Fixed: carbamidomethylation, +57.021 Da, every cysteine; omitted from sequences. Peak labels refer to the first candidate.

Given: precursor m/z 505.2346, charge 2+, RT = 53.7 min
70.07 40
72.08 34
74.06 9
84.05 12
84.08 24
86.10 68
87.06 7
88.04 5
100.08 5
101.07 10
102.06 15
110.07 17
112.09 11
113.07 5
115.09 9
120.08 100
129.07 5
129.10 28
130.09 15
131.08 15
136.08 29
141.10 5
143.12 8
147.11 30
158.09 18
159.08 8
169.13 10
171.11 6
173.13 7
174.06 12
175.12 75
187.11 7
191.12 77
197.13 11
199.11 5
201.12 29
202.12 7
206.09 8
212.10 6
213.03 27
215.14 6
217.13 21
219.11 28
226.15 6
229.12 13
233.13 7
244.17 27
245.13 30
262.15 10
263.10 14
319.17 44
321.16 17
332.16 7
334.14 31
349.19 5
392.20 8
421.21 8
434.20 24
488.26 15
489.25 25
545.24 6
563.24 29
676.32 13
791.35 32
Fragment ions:
| m/z | ion |
|---|---|
| 84.05 | E-H2O immonium |
| 86.10 | L/I immonium |
| 88.04 | D immonium |
| 102.06 | E immonium |
| 112.09 | R-NH3 immonium |
| 120.08 | F immonium |
| 158.09 | y1-NH3 |
| 175.12 | y1 |
| 191.12 | a2 |
| 201.12 | internal-DI-CO |
| 219.11 | b2 |
| 229.12 | internal-DI |
| 245.13 | y2-NH3 |
| 262.15 | y2 |
| 263.10 | internal-FD |
| 319.17 | y3 |
| 334.14 | b3 |
| 434.20 | y4 |
| 545.24 | y5-H2O |
| 563.24 | y5 |
| 676.32 | y6 |
| 791.35 | y7 |
Hits:
1. AFDIEN[Deamidated]GSR: high
Mass error: +3.4 ppm | Matched intensity: 55% | Bonds covered: 7 of 8 | Precursor neutral mass: 1008.455 Da | Stretches of unproven order: A1-F2

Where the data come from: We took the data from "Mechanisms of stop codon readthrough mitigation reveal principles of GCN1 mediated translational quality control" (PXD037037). Organisms in this study: Caenorhabditis elegans and Homo sapiens. The sample was digested using trypsin. Run on Q Exactive HF, fragmented with HCD.